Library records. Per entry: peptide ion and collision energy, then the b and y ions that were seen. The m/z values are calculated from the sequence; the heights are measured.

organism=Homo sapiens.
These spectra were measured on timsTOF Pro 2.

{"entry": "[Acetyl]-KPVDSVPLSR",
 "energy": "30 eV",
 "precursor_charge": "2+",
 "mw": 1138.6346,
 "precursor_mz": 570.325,
 "msms": [[268.166,69,"b2"],[367.234,58,"b3"],[482.261,73,"b4"],[571.356,57,"y5"],[658.388,76,"y6"],[773.415,61,"y7"],[872.484,100,"y8"]]}

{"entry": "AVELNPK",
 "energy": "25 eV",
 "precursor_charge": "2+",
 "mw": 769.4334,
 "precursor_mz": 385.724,
 "msms": [[244.166,100,"y2"],[358.208,65,"y3"],[471.293,70,"y4"],[600.335,80,"y5"],[699.404,63,"y6"]]}

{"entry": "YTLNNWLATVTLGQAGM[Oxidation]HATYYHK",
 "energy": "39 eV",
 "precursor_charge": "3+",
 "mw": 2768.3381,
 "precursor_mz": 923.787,
 "msms": [[265.118,54,"b2"],[492.245,94,"b4"],[606.288,69,"b5"],[782.383,42,"y6"],[792.367,61,"b6"],[797.378,54,"y14^2+"],[846.912,74,"y15^2+"],[905.452,27,"b7"],[932.954,7,"y17^2+"],[976.489,47,"b8"],[989.496,71,"y18^2+"],[1077.536,46,"b9"],[1082.536,100,"y19^2+"],[1139.557,72,"y20^2+"],[1196.579,70,"y21^2+"],[1253.121,63,"y22^2+"]]}